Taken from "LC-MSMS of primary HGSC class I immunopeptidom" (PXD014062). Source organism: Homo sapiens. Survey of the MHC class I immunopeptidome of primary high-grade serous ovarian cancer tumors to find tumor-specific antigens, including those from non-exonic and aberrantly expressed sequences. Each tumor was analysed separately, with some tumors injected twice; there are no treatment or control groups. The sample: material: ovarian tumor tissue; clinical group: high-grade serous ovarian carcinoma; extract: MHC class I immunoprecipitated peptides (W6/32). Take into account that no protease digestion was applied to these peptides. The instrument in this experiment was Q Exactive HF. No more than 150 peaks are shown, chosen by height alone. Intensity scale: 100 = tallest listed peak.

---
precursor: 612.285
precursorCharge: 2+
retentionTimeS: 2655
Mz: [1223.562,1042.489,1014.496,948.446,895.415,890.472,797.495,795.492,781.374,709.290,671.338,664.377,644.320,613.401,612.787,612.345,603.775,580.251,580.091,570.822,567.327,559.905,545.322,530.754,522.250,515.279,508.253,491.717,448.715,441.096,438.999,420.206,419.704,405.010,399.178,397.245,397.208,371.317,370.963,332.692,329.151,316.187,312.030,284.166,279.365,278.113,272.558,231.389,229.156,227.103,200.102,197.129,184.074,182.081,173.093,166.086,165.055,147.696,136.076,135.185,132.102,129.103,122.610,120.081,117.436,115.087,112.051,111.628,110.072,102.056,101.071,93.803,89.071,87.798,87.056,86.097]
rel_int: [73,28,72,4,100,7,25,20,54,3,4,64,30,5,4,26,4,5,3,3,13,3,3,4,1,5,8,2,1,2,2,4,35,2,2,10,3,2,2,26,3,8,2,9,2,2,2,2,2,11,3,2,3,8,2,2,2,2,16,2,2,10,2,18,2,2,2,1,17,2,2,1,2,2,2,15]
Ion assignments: 101.071 immonium Q, 102.056 immonium E, 110.072 immonium H, 120.081 immonium F, 136.076 immonium Y, 182.081 y_1, 329.151 y_2, 399.178 b_3-17, 419.704 b_7^2, 420.206 b_7^2 isotope, 515.279 b_4, 580.251 y_5, 603.775 precursor-17^2, 644.320 b_5, 709.290 y_6, 781.374 b_6, 895.415 b_8, 1014.496 a_9, 1042.489 b_9, 1223.562 precursor
Candidate sequences:
1. RQMVEHGGFY, probability 99%
Modifications: none; Molecular formula: C54H78N16O15S; Protein: Cytoplasmic dynein 1 heavy chain 1 (DYNC1H1, Q14204); Location: 2684-2693; Order not shown by the fragments: R1-V4